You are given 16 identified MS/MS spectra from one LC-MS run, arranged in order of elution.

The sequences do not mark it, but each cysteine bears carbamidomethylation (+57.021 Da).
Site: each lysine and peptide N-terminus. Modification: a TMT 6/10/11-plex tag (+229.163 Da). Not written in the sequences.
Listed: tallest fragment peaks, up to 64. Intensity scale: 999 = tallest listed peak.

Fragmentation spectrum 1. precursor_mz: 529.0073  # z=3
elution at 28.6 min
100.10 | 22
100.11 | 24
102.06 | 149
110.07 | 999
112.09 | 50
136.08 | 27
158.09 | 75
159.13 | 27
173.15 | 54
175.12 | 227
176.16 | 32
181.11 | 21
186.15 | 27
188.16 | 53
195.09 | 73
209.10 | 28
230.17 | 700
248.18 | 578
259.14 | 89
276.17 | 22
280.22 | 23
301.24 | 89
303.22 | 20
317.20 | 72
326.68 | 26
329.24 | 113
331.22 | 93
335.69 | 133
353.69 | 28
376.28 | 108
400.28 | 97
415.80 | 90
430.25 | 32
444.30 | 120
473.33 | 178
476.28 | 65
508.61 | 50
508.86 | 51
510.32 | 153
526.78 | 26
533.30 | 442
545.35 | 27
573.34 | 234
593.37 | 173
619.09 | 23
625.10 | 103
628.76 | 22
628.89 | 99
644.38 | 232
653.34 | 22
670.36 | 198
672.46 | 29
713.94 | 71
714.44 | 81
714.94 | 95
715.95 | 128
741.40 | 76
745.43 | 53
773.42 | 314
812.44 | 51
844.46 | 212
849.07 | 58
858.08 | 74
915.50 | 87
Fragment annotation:
376.28 y1 +K
473.33 y2 +P
415.80 y3++ +K
593.37 y7++
628.89 y8++ +A
329.24 b1 +V
400.28 b2 +A
301.24 a1
230.17 intact tag
Top hit: VAPGSNKPK
Probability correct: 90%
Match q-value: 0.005 | Order not shown by the fragments: P3-N6
Looks chimeric with: TIEAEAAHGTVTR, 3+, precursor 528.95. Ions: y1 175.12, y2 276.17, b2 444.30, y4 476.28, y5 533.30, b3 573.34, b4 644.38, y6 670.36, y7 741.40, b5 773.42, y8 812.44, b6 844.46, b7 915.50

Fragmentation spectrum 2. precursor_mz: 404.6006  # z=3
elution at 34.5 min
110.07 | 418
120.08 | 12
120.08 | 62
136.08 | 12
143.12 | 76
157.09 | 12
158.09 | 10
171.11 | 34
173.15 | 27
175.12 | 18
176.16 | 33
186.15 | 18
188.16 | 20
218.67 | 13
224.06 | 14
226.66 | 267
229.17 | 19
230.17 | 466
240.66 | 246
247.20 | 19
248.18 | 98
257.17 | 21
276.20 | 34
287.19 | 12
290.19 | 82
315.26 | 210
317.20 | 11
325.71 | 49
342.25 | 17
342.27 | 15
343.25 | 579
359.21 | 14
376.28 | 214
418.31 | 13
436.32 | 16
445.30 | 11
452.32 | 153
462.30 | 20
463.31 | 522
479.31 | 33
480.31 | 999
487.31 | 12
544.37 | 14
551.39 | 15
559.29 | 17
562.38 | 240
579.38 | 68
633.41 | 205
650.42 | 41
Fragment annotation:
376.28 y1 +K
463.31 y2 +S
562.38 y3 +V
633.41 y4 +A
343.25 b1 +I
480.31 b2 +H
240.66 b2++
579.38 b3 +V
290.19 b3++
650.42 b4 +A
325.71 b4++
445.30 y2-H2O
544.37 y3-H2O
462.30 b2-H2O
315.26 a1
452.32 a2
551.39 a3
143.12 internal-VA-CO
171.11 internal-VA
110.07 H immonium
230.17 intact tag
Top hit: IHVAVSK
Probability correct: 99%
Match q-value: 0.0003 | Order not shown by the fragments: none

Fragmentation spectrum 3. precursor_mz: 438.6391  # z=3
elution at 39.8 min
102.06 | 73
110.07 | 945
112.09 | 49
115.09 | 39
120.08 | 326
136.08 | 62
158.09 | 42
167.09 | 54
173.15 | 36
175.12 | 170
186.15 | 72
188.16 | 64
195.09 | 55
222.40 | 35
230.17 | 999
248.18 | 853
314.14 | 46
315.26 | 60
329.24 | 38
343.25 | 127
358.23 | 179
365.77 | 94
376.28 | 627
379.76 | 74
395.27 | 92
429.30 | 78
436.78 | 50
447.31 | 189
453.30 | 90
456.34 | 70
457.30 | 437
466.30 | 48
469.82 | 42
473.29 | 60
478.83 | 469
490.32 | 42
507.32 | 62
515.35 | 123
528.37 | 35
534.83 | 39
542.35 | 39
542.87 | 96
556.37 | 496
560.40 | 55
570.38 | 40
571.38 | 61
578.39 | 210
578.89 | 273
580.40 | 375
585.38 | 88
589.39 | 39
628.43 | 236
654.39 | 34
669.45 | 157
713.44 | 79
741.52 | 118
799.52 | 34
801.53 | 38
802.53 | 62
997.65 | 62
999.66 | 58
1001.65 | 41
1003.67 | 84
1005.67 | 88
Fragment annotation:
376.28 y1 +K
358.23 b2 +GA
457.30 b3 +V
556.37 b4 +V
669.45 b5 +I
469.82 b7++ +LR
515.35 y2-NH3
628.43 y3-NH3
741.52 y4-NH3
528.37 a4
112.09 R-NH3 immonium
230.17 intact tag
Top hit: GAVVILRK
Probability correct: 98%
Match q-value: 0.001 | Order not shown by the fragments: G1-A2, L6-R7

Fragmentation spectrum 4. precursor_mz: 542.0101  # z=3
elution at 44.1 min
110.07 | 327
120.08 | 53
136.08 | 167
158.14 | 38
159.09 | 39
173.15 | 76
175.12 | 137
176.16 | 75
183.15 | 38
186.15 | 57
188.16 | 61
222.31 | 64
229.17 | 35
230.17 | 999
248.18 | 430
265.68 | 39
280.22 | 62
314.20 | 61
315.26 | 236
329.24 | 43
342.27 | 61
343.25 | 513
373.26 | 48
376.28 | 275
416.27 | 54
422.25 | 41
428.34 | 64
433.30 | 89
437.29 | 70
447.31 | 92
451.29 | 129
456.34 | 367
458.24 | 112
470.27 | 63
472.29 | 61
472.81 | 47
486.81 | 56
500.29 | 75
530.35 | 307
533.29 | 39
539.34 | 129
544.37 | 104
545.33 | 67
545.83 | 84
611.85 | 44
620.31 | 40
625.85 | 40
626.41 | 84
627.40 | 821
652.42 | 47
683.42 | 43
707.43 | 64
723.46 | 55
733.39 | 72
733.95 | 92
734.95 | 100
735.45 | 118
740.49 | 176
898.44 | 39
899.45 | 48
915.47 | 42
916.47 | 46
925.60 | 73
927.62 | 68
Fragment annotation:
376.28 y1 +K
539.34 y2 +Y
652.42 y3 +I
723.46 y4 +A
451.29 b3++ +KWQ
486.81 b4++ +A
136.08 Y immonium
159.09 W immonium
230.17 intact tag
Top hit: KWQAIYK
Probability correct: 90%
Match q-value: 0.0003 | Order not shown by the fragments: K1-Q3

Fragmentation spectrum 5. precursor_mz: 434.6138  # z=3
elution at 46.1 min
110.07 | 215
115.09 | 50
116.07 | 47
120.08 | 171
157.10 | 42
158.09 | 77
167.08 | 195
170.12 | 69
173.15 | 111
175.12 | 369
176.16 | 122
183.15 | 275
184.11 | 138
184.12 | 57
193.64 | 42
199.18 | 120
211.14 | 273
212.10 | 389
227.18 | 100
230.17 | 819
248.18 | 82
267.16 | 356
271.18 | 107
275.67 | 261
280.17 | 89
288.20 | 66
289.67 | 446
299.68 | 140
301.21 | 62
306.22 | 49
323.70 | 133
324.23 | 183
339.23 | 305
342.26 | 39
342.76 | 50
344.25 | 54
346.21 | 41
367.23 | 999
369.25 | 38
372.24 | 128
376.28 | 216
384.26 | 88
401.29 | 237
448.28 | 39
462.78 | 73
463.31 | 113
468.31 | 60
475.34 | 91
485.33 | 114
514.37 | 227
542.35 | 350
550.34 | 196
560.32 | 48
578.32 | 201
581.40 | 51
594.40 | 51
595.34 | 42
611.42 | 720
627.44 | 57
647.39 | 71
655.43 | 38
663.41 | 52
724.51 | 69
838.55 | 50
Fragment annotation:
376.28 y1 +K
463.31 y2 +S
550.34 y3 +S
647.39 y4 +P
301.21 b1 +A
372.24 b2 +A
485.33 b3 +L
542.35 b4 +G
655.43 b5 +L
344.25 a2
627.44 a5
230.17 intact tag
Top hit: AALGLPSSK
Probability correct: 99%
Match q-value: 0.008 | Order not shown by the fragments: none

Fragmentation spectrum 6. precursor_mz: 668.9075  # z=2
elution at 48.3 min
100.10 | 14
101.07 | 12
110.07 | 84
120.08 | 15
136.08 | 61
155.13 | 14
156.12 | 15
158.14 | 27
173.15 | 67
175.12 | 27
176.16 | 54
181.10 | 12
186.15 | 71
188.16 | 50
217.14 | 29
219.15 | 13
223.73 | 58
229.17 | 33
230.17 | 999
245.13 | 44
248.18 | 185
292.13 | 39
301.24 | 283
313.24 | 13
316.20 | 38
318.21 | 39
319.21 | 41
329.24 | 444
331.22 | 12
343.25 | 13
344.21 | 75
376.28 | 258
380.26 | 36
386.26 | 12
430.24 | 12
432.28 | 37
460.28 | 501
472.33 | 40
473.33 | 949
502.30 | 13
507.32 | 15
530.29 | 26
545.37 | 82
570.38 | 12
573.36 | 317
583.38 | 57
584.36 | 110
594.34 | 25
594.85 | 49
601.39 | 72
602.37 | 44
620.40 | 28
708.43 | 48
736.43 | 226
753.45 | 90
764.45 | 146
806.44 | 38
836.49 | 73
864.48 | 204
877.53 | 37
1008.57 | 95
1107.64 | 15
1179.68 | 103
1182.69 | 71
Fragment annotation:
376.28 y1 +K
473.33 y2 +P
601.39 y3 +Q
764.45 y4 +Y
877.53 y5 +I
1008.57 y6 +M
329.24 b1 +V
460.28 b2 +M
573.36 b3 +I
736.43 b4 +Y
864.48 b5 +Q
583.38 y3-H2O
584.36 y3-NH3
301.24 a1
432.28 a2
545.37 a3
708.43 a4
836.49 a5
217.14 internal-MI-CO
245.13 internal-MI
292.13 internal-YQ
101.07 Q immonium
136.08 Y immonium
230.17 intact tag
Top hit: VMIYQPK
Probability correct: 99%
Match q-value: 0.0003 | Order not shown by the fragments: none

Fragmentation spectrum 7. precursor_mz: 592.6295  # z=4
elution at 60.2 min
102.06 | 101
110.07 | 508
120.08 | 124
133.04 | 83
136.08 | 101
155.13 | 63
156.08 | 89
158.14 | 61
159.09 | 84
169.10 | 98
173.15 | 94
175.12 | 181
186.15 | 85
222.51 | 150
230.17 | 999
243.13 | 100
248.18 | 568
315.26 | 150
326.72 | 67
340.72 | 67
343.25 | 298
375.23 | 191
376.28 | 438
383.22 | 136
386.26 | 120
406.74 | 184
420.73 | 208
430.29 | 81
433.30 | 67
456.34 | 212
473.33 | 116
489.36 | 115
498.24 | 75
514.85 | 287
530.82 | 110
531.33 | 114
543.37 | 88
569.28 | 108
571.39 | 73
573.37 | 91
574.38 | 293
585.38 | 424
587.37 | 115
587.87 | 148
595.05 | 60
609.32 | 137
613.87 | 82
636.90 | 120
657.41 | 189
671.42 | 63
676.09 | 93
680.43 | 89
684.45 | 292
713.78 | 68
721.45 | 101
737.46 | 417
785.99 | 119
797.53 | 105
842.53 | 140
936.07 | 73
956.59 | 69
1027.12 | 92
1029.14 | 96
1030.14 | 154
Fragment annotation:
376.28 y1 +K
574.38 y3 +PT
514.85 y5++ +PK
571.39 y6++ +L
433.30 y7+++ +R
785.99 y10++ +SGE
842.53 y11++ +L
595.05 y12+++ +V
956.59 y13++ +E
343.25 b1 +L
456.34 b2 +L
585.38 b3 +E
684.45 b4 +V
797.53 b5 +L
613.87 b9++
315.26 a1
102.06 E immonium
230.17 intact tag
Top hit: LLEVLSGERLPKPTK
Probability correct: 99%
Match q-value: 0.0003 | Order not shown by the fragments: S6-E8, P11-K12, P13-T14

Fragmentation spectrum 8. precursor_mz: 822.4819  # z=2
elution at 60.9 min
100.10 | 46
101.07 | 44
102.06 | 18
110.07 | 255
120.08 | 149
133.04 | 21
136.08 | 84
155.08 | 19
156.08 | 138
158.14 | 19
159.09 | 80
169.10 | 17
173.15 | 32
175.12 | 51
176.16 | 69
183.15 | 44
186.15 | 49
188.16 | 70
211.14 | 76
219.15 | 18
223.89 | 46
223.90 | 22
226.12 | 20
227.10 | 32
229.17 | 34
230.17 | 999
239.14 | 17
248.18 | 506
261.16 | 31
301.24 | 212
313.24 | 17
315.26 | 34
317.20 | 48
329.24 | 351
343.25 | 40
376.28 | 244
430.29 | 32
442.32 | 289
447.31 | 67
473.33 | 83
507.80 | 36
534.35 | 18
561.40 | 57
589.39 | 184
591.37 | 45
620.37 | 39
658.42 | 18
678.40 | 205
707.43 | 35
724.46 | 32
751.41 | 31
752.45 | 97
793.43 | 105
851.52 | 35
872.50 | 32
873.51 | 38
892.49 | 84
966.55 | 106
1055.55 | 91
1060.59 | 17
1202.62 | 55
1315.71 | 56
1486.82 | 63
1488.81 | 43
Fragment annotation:
376.28 y1 +K
447.31 y2 +A
534.35 y3 +S
591.37 y4 +G
678.40 y5 +S
793.43 y6 +D
892.49 y7 +V
1055.55 y8 +Y
1202.62 y9 +F
1315.71 y10 +L
329.24 b1 +V
442.32 b2 +L
589.39 b3 +F
752.45 b4 +Y
851.52 b5 +V
966.55 b6 +D
430.29 y2-NH3
301.24 a1
561.40 a3
724.46 a4
261.16 internal-LF
120.08 F immonium
136.08 Y immonium
230.17 intact tag
Top hit: VLFYVDSGSAK
Probability correct: 90%
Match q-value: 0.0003 | Order not shown by the fragments: none

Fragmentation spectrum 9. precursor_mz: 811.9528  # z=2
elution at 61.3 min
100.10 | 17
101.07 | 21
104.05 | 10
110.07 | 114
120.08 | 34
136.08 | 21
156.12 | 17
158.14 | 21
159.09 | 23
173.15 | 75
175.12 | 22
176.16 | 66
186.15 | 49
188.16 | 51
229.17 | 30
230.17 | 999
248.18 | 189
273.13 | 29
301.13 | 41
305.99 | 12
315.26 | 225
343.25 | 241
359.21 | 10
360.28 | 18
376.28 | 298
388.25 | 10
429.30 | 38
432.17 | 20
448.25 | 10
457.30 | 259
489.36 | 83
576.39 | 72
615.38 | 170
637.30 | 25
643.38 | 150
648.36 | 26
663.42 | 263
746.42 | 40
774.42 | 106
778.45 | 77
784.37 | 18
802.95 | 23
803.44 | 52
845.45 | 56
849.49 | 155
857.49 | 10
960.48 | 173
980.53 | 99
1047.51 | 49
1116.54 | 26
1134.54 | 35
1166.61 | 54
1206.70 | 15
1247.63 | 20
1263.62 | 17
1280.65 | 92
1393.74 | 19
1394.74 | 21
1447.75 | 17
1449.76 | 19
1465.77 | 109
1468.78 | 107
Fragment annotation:
376.28 y1 +K
489.36 y2 +L
576.39 y3 +S
663.42 y4 +S
778.45 y5 +D
849.49 y6 +A
980.53 y7 +M
1166.61 y8 +W
1280.65 y9 +N
343.25 b1 +I
457.30 b2 +N
643.38 b3 +W
774.42 b4 +M
845.45 b5 +A
960.48 b6 +D
1047.51 b7 +S
1134.54 b8 +S
1247.63 b9 +L
1263.62 y9-NH3
1116.54 b8-H2O
315.26 a1
429.30 a2
615.38 a3
746.42 a4
802.95 parent-H2O++
803.44 parent-NH3++
273.13 internal-NW-CO
301.13 internal-NW
432.17 internal-NWM
104.05 M immonium
159.09 W immonium
230.17 intact tag
Top hit: INWMADSSLK
Probability correct: 99%
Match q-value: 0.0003 | Order not shown by the fragments: none

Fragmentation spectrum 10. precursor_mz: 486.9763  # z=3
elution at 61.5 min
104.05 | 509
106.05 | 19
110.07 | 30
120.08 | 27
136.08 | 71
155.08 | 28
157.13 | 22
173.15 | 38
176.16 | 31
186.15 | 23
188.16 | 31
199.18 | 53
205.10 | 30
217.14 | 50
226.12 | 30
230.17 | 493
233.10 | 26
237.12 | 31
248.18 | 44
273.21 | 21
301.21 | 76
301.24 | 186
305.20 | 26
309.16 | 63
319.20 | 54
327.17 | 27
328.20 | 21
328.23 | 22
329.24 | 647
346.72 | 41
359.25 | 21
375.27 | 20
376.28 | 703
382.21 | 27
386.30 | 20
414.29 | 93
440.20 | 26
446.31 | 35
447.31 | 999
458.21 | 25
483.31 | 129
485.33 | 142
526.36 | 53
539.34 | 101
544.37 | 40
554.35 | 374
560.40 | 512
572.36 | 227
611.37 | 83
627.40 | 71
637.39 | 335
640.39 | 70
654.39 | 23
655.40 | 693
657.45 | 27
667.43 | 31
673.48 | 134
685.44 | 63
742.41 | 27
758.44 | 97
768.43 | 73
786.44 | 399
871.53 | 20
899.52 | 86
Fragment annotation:
376.28 y1 +K
447.31 y2 +A
560.40 y3 +L
673.48 y4 +L
329.24 b1 +V
483.31 b3 +PG
554.35 b4 +A
655.40 b5 +T
786.44 b6 +M
899.52 b7 +L
359.25 y1-NH3
637.39 b5-H2O
768.43 b6-H2O
301.24 a1
526.36 a4
627.40 a5
758.44 a6
871.53 a7
155.08 internal-PG
205.10 internal-TM-CO
226.12 internal-PGA
233.10 internal-TM
327.17 internal-PGAT
458.21 internal-PGATM
104.05 M immonium
230.17 intact tag
Top hit: VPGATMLLAK
Probability correct: 99%
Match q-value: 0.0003 | Order not shown by the fragments: P2-G3

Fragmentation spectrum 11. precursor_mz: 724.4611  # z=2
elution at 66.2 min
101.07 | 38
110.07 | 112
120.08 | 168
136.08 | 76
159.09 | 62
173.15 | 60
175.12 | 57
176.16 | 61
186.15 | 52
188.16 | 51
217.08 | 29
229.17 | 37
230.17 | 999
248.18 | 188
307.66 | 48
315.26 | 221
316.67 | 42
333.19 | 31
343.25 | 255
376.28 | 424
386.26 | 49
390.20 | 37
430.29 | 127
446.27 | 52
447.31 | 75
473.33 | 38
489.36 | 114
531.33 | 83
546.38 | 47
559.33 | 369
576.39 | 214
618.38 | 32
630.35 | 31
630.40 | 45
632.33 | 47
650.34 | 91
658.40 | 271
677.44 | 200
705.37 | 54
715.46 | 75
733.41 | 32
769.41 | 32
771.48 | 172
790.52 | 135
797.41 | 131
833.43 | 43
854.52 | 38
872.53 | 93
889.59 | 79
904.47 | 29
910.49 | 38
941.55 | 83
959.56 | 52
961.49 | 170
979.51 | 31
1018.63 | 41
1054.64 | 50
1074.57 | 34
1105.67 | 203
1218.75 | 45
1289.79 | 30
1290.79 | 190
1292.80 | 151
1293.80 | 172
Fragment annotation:
376.28 y1 +K
489.36 y2 +L
576.39 y3 +S
677.44 y4 +T
790.52 y5 +L
889.59 y6 +V
1018.63 y7 +E
1105.67 y8 +S
343.25 b1 +I
430.29 b2 +S
559.33 b3 +E
658.40 b4 +V
771.48 b5 +L
872.53 b6 +T
959.56 b7 +S
854.52 b6-H2O
941.55 b7-H2O
1054.64 b8-H2O
315.26 a1
531.33 a3
630.40 a4
715.46 parent-H2O++
217.08 internal-SE
230.17 intact tag
Top hit: ISEVLTSLK
Probability correct: 99%
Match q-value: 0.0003 | Order not shown by the fragments: none

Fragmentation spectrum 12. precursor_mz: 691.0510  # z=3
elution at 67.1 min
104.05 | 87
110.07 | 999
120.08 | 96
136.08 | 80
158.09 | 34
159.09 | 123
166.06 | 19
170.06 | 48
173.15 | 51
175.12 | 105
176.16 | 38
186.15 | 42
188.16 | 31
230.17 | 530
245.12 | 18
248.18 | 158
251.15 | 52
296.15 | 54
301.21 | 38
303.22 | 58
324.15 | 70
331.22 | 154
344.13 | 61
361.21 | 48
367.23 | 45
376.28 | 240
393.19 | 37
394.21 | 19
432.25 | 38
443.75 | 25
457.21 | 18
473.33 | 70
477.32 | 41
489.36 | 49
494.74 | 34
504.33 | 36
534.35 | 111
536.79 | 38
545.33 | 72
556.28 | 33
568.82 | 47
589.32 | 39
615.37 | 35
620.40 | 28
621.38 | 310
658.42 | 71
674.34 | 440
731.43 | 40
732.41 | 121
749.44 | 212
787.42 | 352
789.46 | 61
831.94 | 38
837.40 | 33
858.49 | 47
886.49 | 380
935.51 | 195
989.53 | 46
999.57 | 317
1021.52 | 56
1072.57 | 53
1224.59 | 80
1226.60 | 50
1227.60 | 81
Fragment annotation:
376.28 y1 +K
477.32 y2 +T
534.35 y3 +G
621.38 y4 +S
749.44 y5 +Q
935.51 y6 +W
1072.57 y7 +H
536.79 y7++
331.22 b1 +T
674.34 b4 +PMD
787.42 b5 +L
886.49 b6 +V
999.57 b7 +L
568.82 b8++ +H
731.43 y5-H2O
732.41 y5-NH3
303.22 a1
858.49 a6
251.15 internal-LH
296.15 internal-HW-CO
324.15 internal-HW
344.13 internal-PMD
457.21 internal-PMDL
556.28 internal-PMDLV
104.05 M immonium
110.07 H immonium
159.09 W immonium
230.17 intact tag
Top hit: TPMDLVLHWQSGTK
Probability correct: 99%
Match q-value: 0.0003 | Order not shown by the fragments: P2-D4

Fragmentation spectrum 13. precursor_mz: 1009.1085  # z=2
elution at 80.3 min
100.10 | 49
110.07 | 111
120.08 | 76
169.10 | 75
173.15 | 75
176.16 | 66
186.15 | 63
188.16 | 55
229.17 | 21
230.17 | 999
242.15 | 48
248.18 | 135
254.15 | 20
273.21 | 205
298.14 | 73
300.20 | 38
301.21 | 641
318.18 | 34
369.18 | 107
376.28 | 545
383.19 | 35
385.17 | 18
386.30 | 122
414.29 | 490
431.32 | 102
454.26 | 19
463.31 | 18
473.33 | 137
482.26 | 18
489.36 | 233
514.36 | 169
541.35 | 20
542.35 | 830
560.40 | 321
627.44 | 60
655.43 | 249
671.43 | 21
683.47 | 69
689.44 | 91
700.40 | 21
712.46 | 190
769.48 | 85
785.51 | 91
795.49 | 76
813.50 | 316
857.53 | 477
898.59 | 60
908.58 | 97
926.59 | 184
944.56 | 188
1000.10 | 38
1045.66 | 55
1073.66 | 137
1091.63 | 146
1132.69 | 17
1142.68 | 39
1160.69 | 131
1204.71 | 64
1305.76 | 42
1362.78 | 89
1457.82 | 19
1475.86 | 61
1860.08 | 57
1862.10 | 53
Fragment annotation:
376.28 y1 +K
489.36 y2 +L
560.40 y3 +A
689.44 y4 +E
857.53 y6 +PA
944.56 y7 +S
1091.63 y8 +F
1204.71 y9 +L
1305.76 y10 +T
1362.78 y11 +G
1475.86 y12 +L
301.21 b1 +A
414.29 b2 +L
542.35 b3 +Q
655.43 b4 +L
712.46 b5 +G
813.50 b6 +T
926.59 b7 +L
1073.66 b8 +F
1160.69 b9 +S
1457.82 b12 +PAE
671.43 y4-H2O
795.49 b6-H2O
908.58 b7-H2O
1142.68 b9-H2O
273.21 a1
386.30 a2
514.36 a3
627.44 a4
785.51 a6
898.59 a7
1045.66 a8
1132.69 a9
1000.10 parent-H2O++
169.10 internal-PA
242.15 internal-LQ
298.14 internal-PAE
369.18 internal-PAEA
385.17 internal-SPAE
482.26 internal-PAEAL
120.08 F immonium
230.17 intact tag
Top hit: ALQLGTLFSPAEALK
Probability correct: 99%
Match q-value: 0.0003 | Order not shown by the fragments: P10-A11

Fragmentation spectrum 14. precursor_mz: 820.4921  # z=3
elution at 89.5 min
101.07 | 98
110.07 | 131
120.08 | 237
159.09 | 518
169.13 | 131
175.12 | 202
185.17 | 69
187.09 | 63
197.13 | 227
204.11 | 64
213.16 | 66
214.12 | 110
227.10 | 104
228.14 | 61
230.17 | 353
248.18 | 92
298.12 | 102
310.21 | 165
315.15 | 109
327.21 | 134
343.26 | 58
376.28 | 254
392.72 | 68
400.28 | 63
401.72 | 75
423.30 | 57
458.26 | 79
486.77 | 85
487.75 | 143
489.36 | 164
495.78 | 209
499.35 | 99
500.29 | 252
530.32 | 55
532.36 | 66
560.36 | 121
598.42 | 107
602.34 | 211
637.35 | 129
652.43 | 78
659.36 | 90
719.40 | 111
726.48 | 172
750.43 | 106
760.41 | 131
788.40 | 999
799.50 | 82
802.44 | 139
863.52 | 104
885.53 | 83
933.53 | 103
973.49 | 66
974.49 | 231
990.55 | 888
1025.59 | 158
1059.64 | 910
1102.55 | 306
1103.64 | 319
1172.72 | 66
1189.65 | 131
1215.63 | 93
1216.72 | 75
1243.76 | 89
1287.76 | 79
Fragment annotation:
175.12 y1 +R
500.29 y4 +PID
637.35 y5 +H
750.43 y6 +I
863.52 y7 +I
1059.64 y9 +PV
530.32 y9++
1172.72 y10 +I
1243.76 y11 +A
719.40 b4
933.53 b6 +TL
990.55 b7 +G
1103.64 b8 +L
1216.72 b9 +L
1287.76 b10 +A
802.44 b5-H2O
310.21 internal-IPV
423.30 internal-IPVI
560.36 internal-PVIIH
110.07 H immonium
159.09 W immonium
230.17 intact tag
Top hit: WTTTTLGLLAIPVIIHPIDR
Probability correct: 99%
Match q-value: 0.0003 | Order not shown by the fragments: W1-T4, T5-L6, P12-V13, P17-D19

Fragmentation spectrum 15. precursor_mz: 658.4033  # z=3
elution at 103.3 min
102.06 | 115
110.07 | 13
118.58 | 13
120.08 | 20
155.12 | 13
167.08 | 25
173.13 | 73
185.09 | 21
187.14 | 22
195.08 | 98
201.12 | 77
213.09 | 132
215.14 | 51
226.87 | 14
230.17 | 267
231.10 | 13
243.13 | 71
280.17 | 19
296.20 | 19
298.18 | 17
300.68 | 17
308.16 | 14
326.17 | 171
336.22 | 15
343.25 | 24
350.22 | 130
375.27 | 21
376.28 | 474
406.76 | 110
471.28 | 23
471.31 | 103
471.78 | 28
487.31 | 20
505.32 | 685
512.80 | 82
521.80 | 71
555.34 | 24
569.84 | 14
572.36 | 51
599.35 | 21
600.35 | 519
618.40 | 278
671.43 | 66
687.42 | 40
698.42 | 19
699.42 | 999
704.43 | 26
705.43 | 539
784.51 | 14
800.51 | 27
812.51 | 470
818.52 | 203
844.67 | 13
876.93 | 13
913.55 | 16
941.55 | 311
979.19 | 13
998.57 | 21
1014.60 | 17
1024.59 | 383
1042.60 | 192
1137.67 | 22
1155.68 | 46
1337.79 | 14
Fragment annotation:
376.28 y1 +K
505.32 y2 +E
618.40 y3 +L
705.43 y4 +S
818.52 y5 +L
687.42 y10++
343.25 b1 +L
471.31 b2 +Q
600.35 b3 +E
699.42 b4 +V
812.51 b5 +I
941.55 b6 +E
1042.60 b7 +T
1155.68 b8 +L
487.31 y2-H2O
800.51 y5-H2O
1024.59 b7-H2O
1137.67 b8-H2O
1337.79 b10-H2O
572.36 a3
671.43 a4
784.51 a5
913.55 a6
1014.60 a7
173.13 internal-LS-CO
187.14 internal-TL-CO
201.12 internal-LS
213.09 internal-ET-H2O
215.14 internal-TL
231.10 internal-ET
243.13 internal-IE
102.06 E immonium
230.17 intact tag
Top hit: LQEVIETLLSLEK
Probability correct: 99%
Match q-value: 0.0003 | Order not shown by the fragments: none

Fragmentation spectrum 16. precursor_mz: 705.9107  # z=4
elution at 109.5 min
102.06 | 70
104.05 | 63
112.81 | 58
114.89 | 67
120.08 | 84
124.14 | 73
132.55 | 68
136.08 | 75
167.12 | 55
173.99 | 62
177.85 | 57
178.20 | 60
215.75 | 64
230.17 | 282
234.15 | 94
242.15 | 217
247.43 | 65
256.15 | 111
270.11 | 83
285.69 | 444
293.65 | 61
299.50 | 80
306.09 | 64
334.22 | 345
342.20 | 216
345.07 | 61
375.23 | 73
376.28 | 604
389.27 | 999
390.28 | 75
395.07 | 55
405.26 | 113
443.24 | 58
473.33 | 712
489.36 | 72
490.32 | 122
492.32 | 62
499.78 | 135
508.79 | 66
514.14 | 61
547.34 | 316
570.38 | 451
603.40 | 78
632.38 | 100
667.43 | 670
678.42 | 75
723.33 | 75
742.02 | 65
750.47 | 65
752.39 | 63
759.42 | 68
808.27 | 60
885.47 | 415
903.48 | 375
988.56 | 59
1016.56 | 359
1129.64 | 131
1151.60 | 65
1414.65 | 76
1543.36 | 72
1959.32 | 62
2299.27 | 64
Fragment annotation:
376.28 y1 +K
473.33 y2 +P
570.38 y3 +P
285.69 y3++
667.43 y4 +P
334.22 y4++
490.32 b2 +FL
547.34 b3 +G
759.42 b5 +PD
903.48 b7 +GS
1016.56 b8 +L
1129.64 b9 +L
885.47 b7-H2O
988.56 a8
242.15 internal-LQ
270.11 internal-GPD
342.20 internal-LLD
102.06 E immonium
120.08 F immonium
230.17 intact tag
Top hit: FLGPDGSLLLDLLQLAEEPPPK
Probability correct: 90%
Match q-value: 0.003 | Order not shown by the fragments: F1-L2, P4-D5, G6-S7, L10-E18

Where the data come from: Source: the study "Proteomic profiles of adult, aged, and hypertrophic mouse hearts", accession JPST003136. The biological source of the sample is Mus musculus. The study examines how protein isoform usage in the mouse heart changes with age and with isoproterenol-induced pathological hypertrophy, compared with the fetal gene program. Adult and aged mice of both sexes received saline or isoproterenol by osmotic pump for 7 or 14 days. Left ventricle proteomes were multiplexed with TMT 10-plex. Recorded for this sample: strain: C57BL/6J; material: heart left ventricle. Protease: trypsin. Run on Q Exactive, fragmented with HCD.